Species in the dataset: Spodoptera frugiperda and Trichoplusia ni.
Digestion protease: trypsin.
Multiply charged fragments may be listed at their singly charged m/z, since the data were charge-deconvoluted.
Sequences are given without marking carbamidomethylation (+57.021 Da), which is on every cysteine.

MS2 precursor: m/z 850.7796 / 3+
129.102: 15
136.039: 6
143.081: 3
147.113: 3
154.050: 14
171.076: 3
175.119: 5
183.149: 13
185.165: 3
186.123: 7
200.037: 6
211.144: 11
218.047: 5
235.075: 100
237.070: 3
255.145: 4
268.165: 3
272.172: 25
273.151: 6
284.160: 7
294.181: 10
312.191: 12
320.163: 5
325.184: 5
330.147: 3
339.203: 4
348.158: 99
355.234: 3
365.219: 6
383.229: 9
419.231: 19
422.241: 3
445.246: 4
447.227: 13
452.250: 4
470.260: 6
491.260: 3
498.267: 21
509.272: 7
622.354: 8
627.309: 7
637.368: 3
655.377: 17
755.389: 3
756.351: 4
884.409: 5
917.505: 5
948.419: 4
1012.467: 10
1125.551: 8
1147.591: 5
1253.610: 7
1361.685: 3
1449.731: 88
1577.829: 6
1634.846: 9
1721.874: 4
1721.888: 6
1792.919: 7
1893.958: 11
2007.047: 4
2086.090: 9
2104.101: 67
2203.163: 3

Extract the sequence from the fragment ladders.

Neutral mass 2549.317 Da (precursor m/z 850.7796, 3+).

Here is the y series, read from the C-terminus and starting from water plus a proton (19.018):
y1 175.119: +156.101 = R
y2 272.172: +97.053 = P
y4 498.267: +226.095 = a gap that could be E + P
y5 627.309: +129.042 = E
y6 756.351: +129.042 = E
y7 884.409: +128.058 = Q
y8 1012.467: +128.058 = Q
y9 1125.551: +113.084 = L/I
y10 1253.610: +128.059 = Q
y12 1449.731: +196.121 = a gap that could be P + V
y13 1577.829: +128.098 = K
y14 1634.846: +57.017 = G
y15 1721.888: +87.042 = S
y16 1792.919: +71.031 = A
y17 1893.958: +101.039 = T
y18 2007.047: +113.089 = L/I
y19 2104.101: +97.054 = P
y20 2203.163: +99.062 = V
How far from the last y ion to MH+? 347.16 = a gap, left open

b fragments, read from the N-terminus, starting with one proton (1.007):
b2 235.075: +234.068 = a gap that could be M(+15.99) + S
b3 348.158: +113.083 = L/I
b4 447.227: +99.069 = V

Putting the steps together: (234.068 Da)LVPLTASGK(196.121 Da)QLQQEE(226.095 Da)PR. This is not a full sequence. Each L may be isoleucine.

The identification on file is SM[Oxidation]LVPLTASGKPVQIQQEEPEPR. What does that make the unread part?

The gap of 234.068 is SM[Oxidation], calculated 234.067.
The gap of 196.121 is PV, calculated 196.121.
The gap of 226.095 is PE, calculated 226.095.
Peptide mass: 2549.316 Da (calculated).

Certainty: 99%
Fragment annotation:
171.076 b2-CH4SO
175.119 y1
183.149 internal PL-CO
186.123 internal GK
211.144 internal PL
235.075 b2
255.145 y2-NH3
272.172 y2
284.160 b3-CH4SO
294.181 internal PLT-H2O
312.191 internal PLT
320.163 a3
325.184 internal PVQ
330.147 b3-H2O
348.158 b3
383.229 b4-CH4SO
419.231 a4
447.227 b4
470.260 internal PLTAS
498.267 y4
627.309 y5
756.351 y6
884.409 y7
1012.467 y8
1125.551 y9
1253.610 y10
1449.731 y12
1577.829 y13
1634.846 y14
1721.888 y15
1792.919 y16
1893.958 y17
2007.047 y18
2086.090 y19-H2O
2104.101 y19
2203.163 y20